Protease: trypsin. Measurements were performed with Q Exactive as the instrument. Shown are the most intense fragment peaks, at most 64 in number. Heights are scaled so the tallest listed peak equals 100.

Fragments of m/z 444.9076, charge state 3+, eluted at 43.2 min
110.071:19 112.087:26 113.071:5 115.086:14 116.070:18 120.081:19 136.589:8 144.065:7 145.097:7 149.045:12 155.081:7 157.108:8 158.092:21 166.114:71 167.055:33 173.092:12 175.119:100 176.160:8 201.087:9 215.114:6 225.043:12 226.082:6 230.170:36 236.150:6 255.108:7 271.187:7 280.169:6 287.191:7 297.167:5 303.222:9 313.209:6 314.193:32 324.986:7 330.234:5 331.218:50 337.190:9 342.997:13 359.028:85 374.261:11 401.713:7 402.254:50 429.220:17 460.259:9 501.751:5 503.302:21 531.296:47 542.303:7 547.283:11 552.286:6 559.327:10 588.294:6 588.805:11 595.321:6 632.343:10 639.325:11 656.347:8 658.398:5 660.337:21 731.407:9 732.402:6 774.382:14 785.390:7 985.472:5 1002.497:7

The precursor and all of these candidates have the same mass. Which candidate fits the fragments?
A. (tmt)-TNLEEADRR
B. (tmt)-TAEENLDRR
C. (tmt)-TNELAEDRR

The answer is (tmt)-TAEENLDRR, option B.

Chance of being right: 99%
Ions assigned: 112.09 [imm. R-NH3]; 157.11 [y(1)-H2O]; 158.09 [y(1)-NH3]; 166.11 [y(2)^2]; 173.09 [int AE-CO]; 175.12 [y(1)]; 201.09 [int AE]; 215.11 [y(3)-NH3^2]; 230.17 [whole tag]; 280.17 [y(4)^2]; 303.22 [a(1)]; 313.21 [y(2)-H2O]; 314.19 [y(2)-NH3]; 331.22 [b(1)]; 337.19 [y(5)^2]; 374.26 [a(2)]; 401.71 [y(6)^2]; 402.25 [b(2)]; 429.22 [y(3)-NH3]; 501.75 [y(8)^2]; 503.30 [a(3)]; 531.30 [b(3)]; 542.30 [y(4)-NH3]; 559.33 [y(4)]; 632.34 [a(4)]; 656.35 [y(5)-NH3]; 660.34 [b(4)]; 774.38 [b(5)]; 785.39 [y(6)-NH3]; 985.47 [b(7)-NH3]; 1002.50 [b(7)]